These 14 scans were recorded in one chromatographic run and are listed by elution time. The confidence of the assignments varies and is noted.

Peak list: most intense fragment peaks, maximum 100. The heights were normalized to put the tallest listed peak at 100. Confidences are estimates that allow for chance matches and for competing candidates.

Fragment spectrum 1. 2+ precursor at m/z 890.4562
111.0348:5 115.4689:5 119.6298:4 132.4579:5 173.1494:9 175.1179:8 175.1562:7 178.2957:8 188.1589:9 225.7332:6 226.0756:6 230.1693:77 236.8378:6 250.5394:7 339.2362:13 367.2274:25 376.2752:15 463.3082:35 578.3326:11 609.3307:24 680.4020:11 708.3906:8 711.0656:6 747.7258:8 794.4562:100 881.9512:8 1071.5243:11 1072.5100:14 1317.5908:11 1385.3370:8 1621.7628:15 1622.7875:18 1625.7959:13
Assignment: (+229.16)-HQNVSYQDDSK(+229.16) selected as M+1
Reliability: 0.95
Chemical formula: C70[13C]8H121N19[15N]2O26
Calculated monoisotopic mass: 1777.9001 Da
Bond coverage: 6 of 10
Residues whose order the peaks leave open: Q2-N3, S5-D8
Fragment assignments:
m/z 376.2752: y1
m/z 463.3082: y2
m/z 578.3326: y3
m/z 1071.5243: y7
m/z 367.2274: b1
m/z 609.3307: b3
m/z 708.3906: b4
m/z 339.2362: a1
m/z 680.4020: a4
m/z 230.1693: whole tag

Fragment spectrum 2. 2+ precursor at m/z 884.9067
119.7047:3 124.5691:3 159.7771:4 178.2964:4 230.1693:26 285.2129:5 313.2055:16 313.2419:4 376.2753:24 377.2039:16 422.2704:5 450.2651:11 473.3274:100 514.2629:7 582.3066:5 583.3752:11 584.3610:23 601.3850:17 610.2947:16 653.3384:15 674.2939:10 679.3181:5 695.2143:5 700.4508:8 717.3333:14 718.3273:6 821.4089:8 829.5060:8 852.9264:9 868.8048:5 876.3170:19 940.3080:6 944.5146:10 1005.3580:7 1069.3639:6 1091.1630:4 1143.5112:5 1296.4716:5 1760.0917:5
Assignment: (+229.16)-M(+15.99)HC(+57.02)C(+47.98)DEVQPK(+229.16)
Reliability: 0.90
Chemical formula: C65[13C]8H119N17[15N]2O25S3
Calculated monoisotopic mass: 1767.7996 Da
Bond coverage: 9 of 9
Residues whose order the peaks leave open: none
Fragment assignments:
m/z 376.2753: y1
m/z 473.3274: y2
m/z 601.3850: y3
m/z 700.4508: y4
m/z 829.5060: y5
m/z 944.5146: y6
m/z 377.2039: b1
m/z 514.2629: b2
m/z 674.2939: b3
m/z 940.3080: b5
m/z 1069.3639: b6
m/z 1296.4716: b8
m/z 583.3752: y3-H2O
m/z 584.3610: y3-NH3
m/z 450.2651: b2-CH4SO
m/z 610.2947: b3-CH4SO
m/z 876.3170: b5-CH4SO
m/z 1005.3580: b6-CH4SO
m/z 230.1693: whole tag

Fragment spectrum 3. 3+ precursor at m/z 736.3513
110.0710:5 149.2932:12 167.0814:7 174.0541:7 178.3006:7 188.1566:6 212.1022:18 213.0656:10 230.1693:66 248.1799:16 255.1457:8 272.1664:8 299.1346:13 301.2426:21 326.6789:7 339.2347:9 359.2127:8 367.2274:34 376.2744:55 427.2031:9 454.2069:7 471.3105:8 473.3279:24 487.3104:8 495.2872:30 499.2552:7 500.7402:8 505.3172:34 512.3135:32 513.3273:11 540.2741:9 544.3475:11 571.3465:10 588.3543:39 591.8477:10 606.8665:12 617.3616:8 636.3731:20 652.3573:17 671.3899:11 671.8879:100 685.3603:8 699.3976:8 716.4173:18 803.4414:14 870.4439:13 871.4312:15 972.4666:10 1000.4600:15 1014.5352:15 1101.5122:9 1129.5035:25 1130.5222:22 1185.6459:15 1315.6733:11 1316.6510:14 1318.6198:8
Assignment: (+229.16)-HQW(+3.99)GEEEPNSQM(+15.99)EK(+229.16)
Reliability: 0.90
Chemical formula: C87[13C]8H145N23[15N]2O33S
Calculated monoisotopic mass: 2206.0366 Da
Bond coverage: 9 of 13
Residues whose order the peaks leave open: G4-E5, P8-Q11
Fragment assignments:
m/z 376.2744: y1
m/z 505.3172: y2
m/z 652.3573: y3
m/z 326.6789: y3++
m/z 367.2274: b1
m/z 495.2872: b2
m/z 685.3603: b3
m/z 871.4312: b5
m/z 1000.4600: b6
m/z 500.7402: b6++
m/z 1129.5035: b7
m/z 487.3104: y2-H2O
m/z 588.3543: y3-CH4SO
m/z 716.4173: y4-CH4SO
m/z 803.4414: y5-CH4SO
m/z 1014.5352: y7-CH4SO
m/z 1318.6198: y9-H2O
m/z 427.2031: b5-H2O++
m/z 339.2347: a1
m/z 972.4666: a6
m/z 1101.5122: a7
m/z 299.1346: int PNS
m/z 110.0710: immonium H
m/z 230.1693: whole tag

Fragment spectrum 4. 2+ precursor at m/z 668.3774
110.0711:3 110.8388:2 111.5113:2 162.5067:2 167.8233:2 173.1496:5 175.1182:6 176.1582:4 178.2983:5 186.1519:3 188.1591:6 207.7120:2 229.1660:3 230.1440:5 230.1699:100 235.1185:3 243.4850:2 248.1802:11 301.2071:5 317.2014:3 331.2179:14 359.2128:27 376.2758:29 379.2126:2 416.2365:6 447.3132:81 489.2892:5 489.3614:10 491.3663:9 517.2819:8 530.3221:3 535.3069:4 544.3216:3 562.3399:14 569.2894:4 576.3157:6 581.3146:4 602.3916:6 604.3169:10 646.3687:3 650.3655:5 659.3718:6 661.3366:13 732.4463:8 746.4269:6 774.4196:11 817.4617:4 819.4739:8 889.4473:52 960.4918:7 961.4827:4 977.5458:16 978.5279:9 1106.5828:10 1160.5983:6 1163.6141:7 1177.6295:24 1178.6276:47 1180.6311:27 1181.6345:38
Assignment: (+229.16)-EGTSGIDAK(+229.16)
Reliability: 0.99
Chemical formula: C51[13C]8H100N12[15N]2O20
Calculated monoisotopic mass: 1334.7447 Da
Bond coverage: 8 of 8
Residues whose order the peaks leave open: none
Fragment assignments:
m/z 376.2758: y1
m/z 447.3132: y2
m/z 562.3399: y3
m/z 732.4463: y5
m/z 819.4739: y6
m/z 977.5458: y8
m/z 359.2128: b1
m/z 416.2365: b2
m/z 517.2819: b3
m/z 604.3169: b4
m/z 661.3366: b5
m/z 774.4196: b6
m/z 889.4473: b7
m/z 960.4918: b8
m/z 331.2179: a1
m/z 489.2892: a3
m/z 576.3157: a4
m/z 746.4269: a6
m/z 659.3718: p-H2O++
m/z 230.1699: whole tag

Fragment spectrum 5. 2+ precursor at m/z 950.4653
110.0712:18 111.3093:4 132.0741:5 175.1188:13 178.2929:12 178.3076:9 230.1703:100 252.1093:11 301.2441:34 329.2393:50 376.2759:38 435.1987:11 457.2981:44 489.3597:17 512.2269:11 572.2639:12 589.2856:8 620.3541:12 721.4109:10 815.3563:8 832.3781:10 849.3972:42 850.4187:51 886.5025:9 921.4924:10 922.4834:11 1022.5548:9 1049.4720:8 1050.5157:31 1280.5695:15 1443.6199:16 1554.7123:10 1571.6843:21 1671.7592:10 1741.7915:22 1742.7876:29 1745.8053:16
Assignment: (+229.16)-VQYTEAEPYHNYR selected as M+1
Reliability: 0.99
Chemical formula: C83[13C]4H124N21[15N]O26
Calculated monoisotopic mass: 1897.9162 Da
Bond coverage: 9 of 12
Residues whose order the peaks leave open: P8-Y9, H10-Y12
Fragment assignments:
m/z 175.1188: y1
m/z 589.2856: y4
m/z 849.3972: y6
m/z 1049.4720: y8
m/z 329.2393: b1
m/z 457.2981: b2
m/z 620.3541: b3
m/z 721.4109: b4
m/z 921.4924: b6
m/z 1050.5157: b7
m/z 435.1987: y3-NH3
m/z 572.2639: y4-NH3
m/z 832.3781: y6-NH3
m/z 301.2441: a1
m/z 252.1093: int HN
m/z 512.2269: int PYHN
m/z 110.0712: immonium H
m/z 230.1703: whole tag

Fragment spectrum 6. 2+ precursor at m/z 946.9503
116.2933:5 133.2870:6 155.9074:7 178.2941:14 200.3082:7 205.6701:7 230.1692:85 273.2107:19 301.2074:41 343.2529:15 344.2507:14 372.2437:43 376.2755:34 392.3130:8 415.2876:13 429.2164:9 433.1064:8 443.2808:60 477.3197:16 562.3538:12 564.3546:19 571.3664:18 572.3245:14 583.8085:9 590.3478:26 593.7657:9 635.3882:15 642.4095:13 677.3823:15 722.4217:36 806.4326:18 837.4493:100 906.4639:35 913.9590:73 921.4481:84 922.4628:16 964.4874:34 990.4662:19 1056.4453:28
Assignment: (+229.16)-AAMDFC(+57.02)MNMNTK(+229.16) selected as M+1
Reliability: 0.75
Could also be: another sequence or form, 0.25
Fragment assignments:
m/z 376.2755: y1
m/z 477.3197: y2
m/z 301.2074: b1
m/z 372.2437: b2
m/z 1056.4453: b7
m/z 273.2107: a1
m/z 344.2507: a2
m/z 230.1692: whole tag

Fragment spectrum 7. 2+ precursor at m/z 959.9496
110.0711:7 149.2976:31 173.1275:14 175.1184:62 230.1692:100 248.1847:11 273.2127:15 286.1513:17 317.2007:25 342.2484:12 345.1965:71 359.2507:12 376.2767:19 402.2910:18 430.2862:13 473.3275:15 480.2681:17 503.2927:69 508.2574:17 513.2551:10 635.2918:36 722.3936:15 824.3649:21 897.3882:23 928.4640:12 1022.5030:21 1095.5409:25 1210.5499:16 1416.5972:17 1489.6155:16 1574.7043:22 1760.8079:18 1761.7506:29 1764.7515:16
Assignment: (+229.16)-DYSNDW(+3.99)SLSDTVQR
Reliability: 0.35
Could also be: another sequence or form, 0.65
Fragment assignments:
m/z 175.1184: y1
m/z 503.2927: y4
m/z 1095.5409: y9
m/z 1574.7043: y13
m/z 345.1965: b1
m/z 508.2574: b2
m/z 824.3649: b5
m/z 1416.5972: b10
m/z 286.1513: y2-NH3
m/z 317.2007: a1
m/z 480.2681: a2
m/z 230.1692: whole tag

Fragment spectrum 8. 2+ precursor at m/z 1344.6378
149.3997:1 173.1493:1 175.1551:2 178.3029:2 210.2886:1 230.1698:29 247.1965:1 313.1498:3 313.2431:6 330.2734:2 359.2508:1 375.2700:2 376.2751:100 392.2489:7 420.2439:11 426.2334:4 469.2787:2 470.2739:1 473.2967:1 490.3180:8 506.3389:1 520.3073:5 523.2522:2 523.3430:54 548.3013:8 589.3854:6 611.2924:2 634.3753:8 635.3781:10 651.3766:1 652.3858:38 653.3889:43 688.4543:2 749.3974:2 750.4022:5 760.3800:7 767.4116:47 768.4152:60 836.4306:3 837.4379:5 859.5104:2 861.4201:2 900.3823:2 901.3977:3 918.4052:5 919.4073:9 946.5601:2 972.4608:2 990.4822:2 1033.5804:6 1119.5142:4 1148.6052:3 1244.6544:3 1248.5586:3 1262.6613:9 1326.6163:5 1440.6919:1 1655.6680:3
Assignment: (+229.16)-W(+3.99)QPDTEEEYEDSSGNVVNK(+229.16)
Reliability: 0.90
Chemical formula: C109[13C]8H176N26[15N]2O44
Calculated monoisotopic mass: 2687.2604 Da
Bond coverage: 14 of 18
Residues whose order the peaks leave open: P3-D4, Y9-E10, G14-N15
Fragment assignments:
m/z 376.2751: y1
m/z 490.3180: y2
m/z 589.3854: y3
m/z 688.4543: y4
m/z 859.5104: y6
m/z 946.5601: y7
m/z 1033.5804: y8
m/z 1148.6052: y9
m/z 420.2439: b1
m/z 548.3013: b2
m/z 760.3800: b4
m/z 861.4201: b5
m/z 1119.5142: b7
m/z 1248.5586: b8
m/z 359.2508: y1-NH3
m/z 473.2967: y2-NH3
m/z 972.4608: b6-H2O
m/z 392.2489: a1
m/z 520.3073: a2
m/z 230.1698: whole tag

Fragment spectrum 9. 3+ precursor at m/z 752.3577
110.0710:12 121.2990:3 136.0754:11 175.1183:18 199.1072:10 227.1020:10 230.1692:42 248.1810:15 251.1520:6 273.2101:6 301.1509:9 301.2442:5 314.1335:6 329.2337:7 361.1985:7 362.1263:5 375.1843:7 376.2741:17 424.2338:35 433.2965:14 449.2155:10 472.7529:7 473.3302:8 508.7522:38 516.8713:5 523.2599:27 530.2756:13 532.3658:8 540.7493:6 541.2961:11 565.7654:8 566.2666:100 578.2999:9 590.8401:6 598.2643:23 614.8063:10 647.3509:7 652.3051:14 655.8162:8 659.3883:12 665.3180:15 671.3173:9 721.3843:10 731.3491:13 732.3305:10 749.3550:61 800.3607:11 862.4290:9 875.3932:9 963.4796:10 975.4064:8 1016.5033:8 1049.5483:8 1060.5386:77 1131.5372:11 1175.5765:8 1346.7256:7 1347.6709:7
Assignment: (+229.16)-DRGPM(+15.99)YDDPTLPEGW(+3.99)TR
Reliability: 0.80
Could also be: (+229.16)-DRGP(+15.99)MYDDPTLPEGW(+3.99)TR, 0.10; another sequence or form, 0.10
The peaks do not settle the modification site.
Fragment assignments for the leading candidate:
m/z 175.1183: y1
m/z 523.2599: y4
m/z 652.3051: y5
m/z 749.3550: y6
m/z 375.1843: y6++
m/z 862.4290: y7
m/z 963.4796: y8
m/z 1060.5386: y9
m/z 1175.5765: y10
m/z 251.1520: b2++
m/z 540.7493: b7++
m/z 598.2643: b8++
m/z 449.2155: y3-NH3
m/z 731.3491: y6-H2O
m/z 732.3305: y6-NH3
m/z 541.2961: b3-NH3
m/z 1016.5033: b7-CH4SO
m/z 314.1335: int DPT
m/z 136.0754: immonium Y
m/z 230.1692: whole tag

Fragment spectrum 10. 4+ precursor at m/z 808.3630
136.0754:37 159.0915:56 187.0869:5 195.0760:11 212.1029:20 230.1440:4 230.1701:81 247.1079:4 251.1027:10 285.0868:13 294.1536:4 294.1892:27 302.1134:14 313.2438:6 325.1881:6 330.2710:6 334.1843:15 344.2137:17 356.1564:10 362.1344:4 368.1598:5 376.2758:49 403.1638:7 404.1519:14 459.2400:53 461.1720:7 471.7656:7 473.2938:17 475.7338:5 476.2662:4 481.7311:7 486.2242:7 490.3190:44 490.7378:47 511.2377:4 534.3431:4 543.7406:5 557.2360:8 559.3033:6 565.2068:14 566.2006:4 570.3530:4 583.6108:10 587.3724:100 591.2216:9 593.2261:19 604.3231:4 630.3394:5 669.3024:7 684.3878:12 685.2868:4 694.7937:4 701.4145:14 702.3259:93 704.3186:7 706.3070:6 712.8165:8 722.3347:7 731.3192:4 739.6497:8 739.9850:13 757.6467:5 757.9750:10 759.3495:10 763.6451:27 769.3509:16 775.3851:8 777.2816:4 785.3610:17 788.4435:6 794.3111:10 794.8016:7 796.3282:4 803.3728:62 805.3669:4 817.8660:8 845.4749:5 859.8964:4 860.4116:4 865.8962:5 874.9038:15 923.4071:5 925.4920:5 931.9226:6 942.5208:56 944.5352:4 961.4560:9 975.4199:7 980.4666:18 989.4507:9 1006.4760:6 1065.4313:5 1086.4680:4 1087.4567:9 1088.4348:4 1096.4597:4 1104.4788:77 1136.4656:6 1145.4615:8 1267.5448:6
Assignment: (+229.16)-NDQDTWDYTNPNLSGQGDPGSNPNK(+229.16) + a calcium ion in place of two protons (+37.947 Da) (site open)
Reliability: 0.90
Fragment assignments:
m/z 376.2758: y1
m/z 490.3190: y2
m/z 587.3724: y3
m/z 294.1892: y3++
m/z 701.4145: y4
m/z 788.4435: y5
m/z 845.4749: y6
m/z 942.5208: y7
m/z 471.7656: y7++
m/z 669.3024: y11++
m/z 712.8165: y12++
m/z 874.9038: y15++
m/z 931.9226: y16++
m/z 344.2137: b1
m/z 459.2400: b2
m/z 702.3259: b4
m/z 803.3728: b5
m/z 989.4507: b6
m/z 1104.4788: b7
m/z 1267.5448: b8
m/z 473.2938: y2-NH3
m/z 684.3878: y4-NH3
m/z 925.4920: y7-NH3
m/z 817.8660: y14-NH3++
m/z 865.8962: y15-H2O++
m/z 923.4071: y16-NH3++
m/z 785.3610: b5-H2O
m/z 1086.4680: b7-H2O
m/z 1087.4567: b7-NH3
m/z 559.3033: a3
m/z 961.4560: a6
m/z 212.1029: int NP
m/z 302.1134: int WD
m/z 325.1881: int PNL
m/z 356.1564: int PGSN
m/z 403.1638: int DTW
m/z 136.0754: immonium Y
m/z 159.0915: immonium W
m/z 230.1701: whole tag

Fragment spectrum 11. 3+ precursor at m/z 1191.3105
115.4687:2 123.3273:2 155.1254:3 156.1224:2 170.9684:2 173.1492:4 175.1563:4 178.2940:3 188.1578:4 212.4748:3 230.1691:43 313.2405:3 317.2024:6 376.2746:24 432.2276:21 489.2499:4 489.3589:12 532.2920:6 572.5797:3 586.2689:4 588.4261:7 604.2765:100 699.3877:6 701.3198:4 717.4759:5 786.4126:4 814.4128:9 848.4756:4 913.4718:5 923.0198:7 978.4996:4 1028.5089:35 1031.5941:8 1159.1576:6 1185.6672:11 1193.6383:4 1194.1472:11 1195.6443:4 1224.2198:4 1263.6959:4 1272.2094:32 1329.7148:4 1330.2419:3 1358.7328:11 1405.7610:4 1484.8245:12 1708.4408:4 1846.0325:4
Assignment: (+229.16)-SDGDPIVDPEK(+229.16)DK(+229.16)EPTEGQEEVLK(+229.16) selected as M+1
Reliability: 0.99
Chemical formula: C144[13C]16H260N32[15N]4O54
Calculated monoisotopic mass: 3569.9124 Da
Bond coverage: 15 of 23
Residues whose order the peaks leave open: P5-I6, P9-E10, K11-D12, K13-E14, P15-E17, G18-E20
Fragment assignments:
m/z 376.2746: y1
m/z 489.3589: y2
m/z 588.4261: y3
m/z 717.4759: y4
m/z 1031.5941: y7
m/z 1358.7328: y10
m/z 923.0198: y12++
m/z 1159.1576: y14++
m/z 1272.2094: y16++
m/z 1329.7148: y17++
m/z 317.2024: b1
m/z 432.2276: b2
m/z 489.2499: b3
m/z 604.2765: b4
m/z 814.4128: b6
m/z 1028.5089: b8
m/z 1263.6959: y16-NH3++
m/z 586.2689: b4-H2O
m/z 786.4126: a6
m/z 699.3877: int DPEK(+229.16)
m/z 230.1691: whole tag

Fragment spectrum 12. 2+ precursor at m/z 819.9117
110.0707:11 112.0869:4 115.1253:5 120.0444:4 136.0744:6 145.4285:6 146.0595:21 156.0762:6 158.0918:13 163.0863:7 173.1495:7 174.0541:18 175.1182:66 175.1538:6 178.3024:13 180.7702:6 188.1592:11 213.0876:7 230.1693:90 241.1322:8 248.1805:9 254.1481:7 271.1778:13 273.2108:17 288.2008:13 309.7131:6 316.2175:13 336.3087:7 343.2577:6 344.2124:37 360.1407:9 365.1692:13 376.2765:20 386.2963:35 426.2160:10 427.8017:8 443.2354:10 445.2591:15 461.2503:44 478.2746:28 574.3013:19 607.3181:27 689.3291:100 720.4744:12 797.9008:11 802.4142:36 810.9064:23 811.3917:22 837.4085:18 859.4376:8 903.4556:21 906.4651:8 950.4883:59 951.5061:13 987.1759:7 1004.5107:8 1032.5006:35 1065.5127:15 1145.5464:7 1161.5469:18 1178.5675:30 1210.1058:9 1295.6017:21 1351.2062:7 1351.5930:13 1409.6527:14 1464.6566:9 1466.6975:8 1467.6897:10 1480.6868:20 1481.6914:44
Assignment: (+229.16)-NTEDLTEEW(+3.99)LR
Reliability: 0.90
Chemical formula: C67[13C]4H112N17[15N]O26
Calculated monoisotopic mass: 1637.8100 Da
Bond coverage: 10 of 10
Residues whose order the peaks leave open: none
Fragment assignments:
m/z 175.1182: y1
m/z 288.2008: y2
m/z 478.2746: y3
m/z 607.3181: y4
m/z 837.4085: y6
m/z 950.4883: y7
m/z 1065.5127: y8
m/z 1295.6017: y10
m/z 344.2124: b1
m/z 445.2591: b2
m/z 574.3013: b3
m/z 689.3291: b4
m/z 802.4142: b5
m/z 903.4556: b6
m/z 1032.5006: b7
m/z 1161.5469: b8
m/z 158.0918: y1-NH3
m/z 271.1778: y2-NH3
m/z 461.2503: y3-NH3
m/z 316.2175: a1
m/z 1004.5107: a7
m/z 810.9064: p-H2O++
m/z 811.3917: p-NH3++
m/z 360.1407: int TEE
m/z 112.0869: immonium R-NH3
m/z 230.1693: whole tag

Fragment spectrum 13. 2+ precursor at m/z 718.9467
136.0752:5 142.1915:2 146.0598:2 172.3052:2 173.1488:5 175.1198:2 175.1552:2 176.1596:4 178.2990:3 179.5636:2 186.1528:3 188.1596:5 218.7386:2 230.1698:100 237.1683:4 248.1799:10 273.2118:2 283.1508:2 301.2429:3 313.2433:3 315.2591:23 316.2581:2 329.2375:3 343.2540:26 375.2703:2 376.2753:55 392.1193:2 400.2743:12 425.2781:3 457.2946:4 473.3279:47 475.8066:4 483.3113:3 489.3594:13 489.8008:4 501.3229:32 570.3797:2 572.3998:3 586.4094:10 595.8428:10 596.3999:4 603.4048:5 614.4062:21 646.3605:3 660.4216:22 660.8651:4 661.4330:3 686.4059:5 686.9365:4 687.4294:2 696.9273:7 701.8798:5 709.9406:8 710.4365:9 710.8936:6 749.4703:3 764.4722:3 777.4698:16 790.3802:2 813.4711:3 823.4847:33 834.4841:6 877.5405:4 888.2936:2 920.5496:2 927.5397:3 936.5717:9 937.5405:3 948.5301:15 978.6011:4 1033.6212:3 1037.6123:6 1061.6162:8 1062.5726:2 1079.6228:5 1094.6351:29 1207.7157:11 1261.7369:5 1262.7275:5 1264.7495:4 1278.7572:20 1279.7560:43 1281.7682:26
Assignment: (+229.16)-IGTIYGNLK(+229.16)
Reliability: 0.99
Chemical formula: C61[13C]8H115N13[15N]2O17
Calculated monoisotopic mass: 1435.8804 Da
Bond coverage: 8 of 8
Residues whose order the peaks leave open: none
Fragment assignments:
m/z 376.2753: y1
m/z 489.3594: y2
m/z 603.4048: y3
m/z 660.4216: y4
m/z 823.4847: y5
m/z 936.5717: y6
m/z 1037.6123: y7
m/z 1094.6351: y8
m/z 343.2540: b1
m/z 400.2743: b2
m/z 501.3229: b3
m/z 614.4062: b4
m/z 777.4698: b5
m/z 834.4841: b6
m/z 948.5301: b7
m/z 1061.6162: b8
m/z 483.3113: b3-H2O
m/z 596.3999: b4-H2O
m/z 315.2591: a1
m/z 473.3279: a3
m/z 586.4094: a4
m/z 749.4703: a5
m/z 1033.6212: a8
m/z 709.9406: p-H2O++
m/z 710.4365: p-NH3++
m/z 136.0752: immonium Y
m/z 230.1698: whole tag

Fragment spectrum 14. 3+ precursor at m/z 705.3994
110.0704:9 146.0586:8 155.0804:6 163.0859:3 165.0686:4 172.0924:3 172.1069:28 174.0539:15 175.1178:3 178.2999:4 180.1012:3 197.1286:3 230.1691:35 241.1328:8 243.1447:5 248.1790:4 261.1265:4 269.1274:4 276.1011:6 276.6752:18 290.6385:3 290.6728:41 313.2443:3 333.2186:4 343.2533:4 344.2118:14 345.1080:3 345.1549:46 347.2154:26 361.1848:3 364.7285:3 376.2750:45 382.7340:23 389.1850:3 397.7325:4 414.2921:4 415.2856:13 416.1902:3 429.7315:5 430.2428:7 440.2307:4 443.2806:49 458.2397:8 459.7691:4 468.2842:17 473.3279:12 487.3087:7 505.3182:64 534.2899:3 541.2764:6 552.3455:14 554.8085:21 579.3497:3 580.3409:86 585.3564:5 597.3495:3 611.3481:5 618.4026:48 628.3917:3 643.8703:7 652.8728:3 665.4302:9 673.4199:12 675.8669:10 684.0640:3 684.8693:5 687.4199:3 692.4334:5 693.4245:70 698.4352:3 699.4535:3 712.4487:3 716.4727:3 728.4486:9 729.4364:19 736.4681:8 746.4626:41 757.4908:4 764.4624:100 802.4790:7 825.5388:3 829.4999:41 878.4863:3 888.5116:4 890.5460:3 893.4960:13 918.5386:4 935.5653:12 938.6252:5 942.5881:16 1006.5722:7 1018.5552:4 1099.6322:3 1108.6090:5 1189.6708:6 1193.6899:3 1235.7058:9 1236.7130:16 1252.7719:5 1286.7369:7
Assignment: (+229.16)-NVHLAPGW(+3.99)LM(+15.99)QLEK(+229.16)
Reliability: 0.90
Chemical formula: C90[13C]8H158N22[15N]2O25S
Calculated monoisotopic mass: 2113.1760 Da
Bond coverage: 12 of 13
Residues whose order the peaks leave open: P6-G7
Fragment assignments:
m/z 376.2750: y1
m/z 505.3182: y2
m/z 618.4026: y3
m/z 746.4626: y4
m/z 893.4960: y5
m/z 1006.5722: y6
m/z 675.8669: y9++
m/z 344.2118: b1
m/z 443.2806: b2
m/z 580.3409: b3
m/z 290.6728: b3++
m/z 693.4245: b4
m/z 347.2154: b4++
m/z 764.4624: b5
m/z 382.7340: b5++
m/z 918.5386: b7
m/z 459.7691: b7++
m/z 1108.6090: b8
m/z 554.8085: b8++
m/z 611.3481: b9++
m/z 684.8693: b10++
m/z 487.3087: y2-H2O
m/z 728.4486: y4-H2O
m/z 729.4364: y4-NH3
m/z 364.7285: y4-H2O++
m/z 829.4999: y5-CH4SO
m/z 1189.6708: y8-CH4SO
m/z 1286.7369: y9-CH4SO
m/z 643.8703: y9-CH4SO++
m/z 415.2856: a2
m/z 552.3455: a3
m/z 665.4302: a4
m/z 736.4681: a5
m/z 890.5460: a7
m/z 684.0640: p-CH4SO+++
m/z 155.0804: int PG
m/z 261.1265: int LM(+15.99)
m/z 276.1011: int M(+15.99)Q
m/z 345.1549: int PGW(+3.99)
m/z 361.1848: int GW(+3.99)L
m/z 389.1850: int LM(+15.99)Q
m/z 416.1902: int APGW(+3.99)
m/z 458.2397: int PGW(+3.99)L
m/z 110.0704: immonium H
m/z 230.1691: whole tag

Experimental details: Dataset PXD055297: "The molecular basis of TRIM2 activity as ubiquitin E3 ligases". Organisms in this study: Homo sapiens and Mus musculus. Recorded for this sample: method: TMT isobaric labelling, high pH reversed-phase fractionation, nanoLC-MS/MS DDA; fraction: fraction 7. Proteolytic enzyme: trypsin. The technique used to fragment the peptides was HCD.